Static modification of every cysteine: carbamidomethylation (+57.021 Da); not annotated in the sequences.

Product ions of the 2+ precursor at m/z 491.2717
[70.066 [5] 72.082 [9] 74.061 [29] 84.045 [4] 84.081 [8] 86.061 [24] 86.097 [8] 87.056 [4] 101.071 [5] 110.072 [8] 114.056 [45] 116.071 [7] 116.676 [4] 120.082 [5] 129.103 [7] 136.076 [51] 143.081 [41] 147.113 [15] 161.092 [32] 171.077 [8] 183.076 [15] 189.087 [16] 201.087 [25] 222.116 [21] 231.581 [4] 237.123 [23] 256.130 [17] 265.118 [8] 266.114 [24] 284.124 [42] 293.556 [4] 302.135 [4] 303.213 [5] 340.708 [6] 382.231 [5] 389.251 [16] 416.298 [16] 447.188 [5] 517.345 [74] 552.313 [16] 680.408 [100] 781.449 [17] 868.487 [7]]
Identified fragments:
y1: 147.113
y2: 303.213
y3: 416.298
y4: 517.345
y5: 680.408
y5^2: 340.708
y6: 781.449
y7: 868.487
b1: 114.056
b2: 201.087
b3: 302.135
y1-H2O: 129.103
y6-H2O^2: 382.231
b2-H2O: 183.076
b3-H2O: 284.124
b4-H2O: 447.188
a1: 86.061
int ST-CO: 161.092
int ST-H2O: 171.077
int ST: 189.087
int TY-CO: 237.123
int TY: 265.118
T immonium: 74.061
K-NH3 immonium: 84.081
L/I immonium: 86.097
Y immonium: 136.076
Candidate: (+42.01)-ASTYTLRK
Chance of being right: 0.99
Modifications: acetylation on the N-terminus; Molecular formula: C43H72N12O14; Theoretical neutral mass: 980.5291 Da; Precursor error: -0.3 ppm; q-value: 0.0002; Residues the ladder does not order: none

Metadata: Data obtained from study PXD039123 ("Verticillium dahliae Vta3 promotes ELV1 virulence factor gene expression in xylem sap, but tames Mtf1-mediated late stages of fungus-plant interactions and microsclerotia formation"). Taxon: Verticillium dahliae JR2. Sample details: strain: JR2; material: mycelium; medium: potato dextrose medium; time: 5 days growth; extract: GFP-Trap pull-down eluate. Digestion was done with trypsin. Recorded on Q Exactive HF. Multiply charged fragments may be listed at their singly charged m/z, since the data were charge-deconvoluted.